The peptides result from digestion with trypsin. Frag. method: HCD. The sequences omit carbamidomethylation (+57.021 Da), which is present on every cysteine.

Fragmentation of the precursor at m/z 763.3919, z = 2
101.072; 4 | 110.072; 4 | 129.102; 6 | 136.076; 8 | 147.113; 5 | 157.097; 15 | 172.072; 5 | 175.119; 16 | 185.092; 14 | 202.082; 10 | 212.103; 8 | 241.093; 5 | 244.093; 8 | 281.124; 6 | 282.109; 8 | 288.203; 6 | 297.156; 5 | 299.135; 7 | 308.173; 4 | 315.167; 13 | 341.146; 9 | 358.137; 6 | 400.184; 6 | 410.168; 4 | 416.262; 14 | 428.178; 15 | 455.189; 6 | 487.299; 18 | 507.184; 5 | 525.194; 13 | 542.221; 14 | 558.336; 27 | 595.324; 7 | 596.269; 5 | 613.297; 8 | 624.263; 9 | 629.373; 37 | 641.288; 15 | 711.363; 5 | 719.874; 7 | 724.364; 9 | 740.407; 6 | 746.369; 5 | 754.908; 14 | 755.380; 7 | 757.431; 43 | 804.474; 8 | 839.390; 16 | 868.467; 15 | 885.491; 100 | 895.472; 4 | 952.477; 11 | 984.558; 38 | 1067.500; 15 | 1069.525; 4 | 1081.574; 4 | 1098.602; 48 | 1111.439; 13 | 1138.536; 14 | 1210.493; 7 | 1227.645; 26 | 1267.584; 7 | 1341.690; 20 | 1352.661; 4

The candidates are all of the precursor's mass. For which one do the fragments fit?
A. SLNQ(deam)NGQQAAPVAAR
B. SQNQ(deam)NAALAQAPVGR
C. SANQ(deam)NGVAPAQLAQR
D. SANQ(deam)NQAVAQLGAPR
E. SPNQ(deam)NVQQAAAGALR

Best fit: E

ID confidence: 0.99
Peak identities: {"175.119": "y1", "288.203": "y2", "416.262": "y4", "487.299": "y5", "558.336": "y6", "629.373": "y7", "757.431": "y8", "885.491": "y9", "984.558": "y10", "1098.602": "y11", "1227.645": "y12", "1341.690": "y13", "719.874": "y14^2+", "185.092": "b2", "299.135": "b3", "428.178": "b4", "542.221": "b5", "641.288": "b6", "740.407": "y8-NH3", "868.467": "y9-NH3", "1081.574": "y11-NH3", "711.363": "y14-NH3^2+", "281.124": "b3-H2O", "282.109": "b3-NH3", "410.168": "b4-H2O", "525.194": "b5-NH3", "624.263": "b6-NH3", "157.097": "a2", "400.184": "a4", "613.297": "a6", "212.103": "int. PN", "244.093": "int. NQ(deam)", "341.146": "int. PNQ(deam)", "358.137": "int. NQ(deam)N", "455.189": "int. PNQ(deam)N", "101.072": "immonium Q"}